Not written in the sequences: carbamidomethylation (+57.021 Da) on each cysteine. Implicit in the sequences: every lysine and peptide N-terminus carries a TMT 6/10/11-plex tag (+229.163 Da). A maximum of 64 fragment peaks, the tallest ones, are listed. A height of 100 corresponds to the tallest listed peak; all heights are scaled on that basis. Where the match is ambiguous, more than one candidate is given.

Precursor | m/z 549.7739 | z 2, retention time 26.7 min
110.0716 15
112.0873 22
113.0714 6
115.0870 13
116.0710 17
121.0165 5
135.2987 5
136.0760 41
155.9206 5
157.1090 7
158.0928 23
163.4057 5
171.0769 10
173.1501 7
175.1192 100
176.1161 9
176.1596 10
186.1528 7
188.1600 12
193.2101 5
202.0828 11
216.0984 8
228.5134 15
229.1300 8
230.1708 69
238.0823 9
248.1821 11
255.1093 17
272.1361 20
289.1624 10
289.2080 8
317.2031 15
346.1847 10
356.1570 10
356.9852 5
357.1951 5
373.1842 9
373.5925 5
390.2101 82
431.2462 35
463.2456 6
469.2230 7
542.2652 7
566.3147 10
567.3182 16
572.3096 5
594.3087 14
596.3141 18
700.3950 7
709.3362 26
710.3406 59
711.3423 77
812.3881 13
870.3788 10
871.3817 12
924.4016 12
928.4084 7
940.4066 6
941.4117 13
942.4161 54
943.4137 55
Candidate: SNYDTNR - 0.98
Formula: C42[13C]4H72N13[15N]O17; Calculated mass: 1097.5304 Da; Error: +2.6 ppm; Intensity explained: 44%; Backbone bonds with an ion: 6 of 6; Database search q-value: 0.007; Residues the ladder does not order: none
Fragment annotation: {"112.0873": "imm R-NH3", "136.0760": "imm Y", "157.1090": "y1-H2O", "158.0928": "y1-NH3", "175.1192": "y1", "230.1708": "whole tag", "272.1361": "y2-NH3", "289.1624": "y2", "289.2080": "a1", "317.2031": "b1", "373.1842": "y3-NH3", "390.2101": "y3", "431.2462": "b2", "566.3147": "a3", "594.3087": "b3", "709.3362": "b4"}

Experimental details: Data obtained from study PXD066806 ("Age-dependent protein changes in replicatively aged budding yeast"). The sample under study is from Saccharomyces cerevisiae. The sample: strain: BY4743 (diploid); material: isolated nuclei. The sample was digested using trypsin. Source instrument: Q Exactive.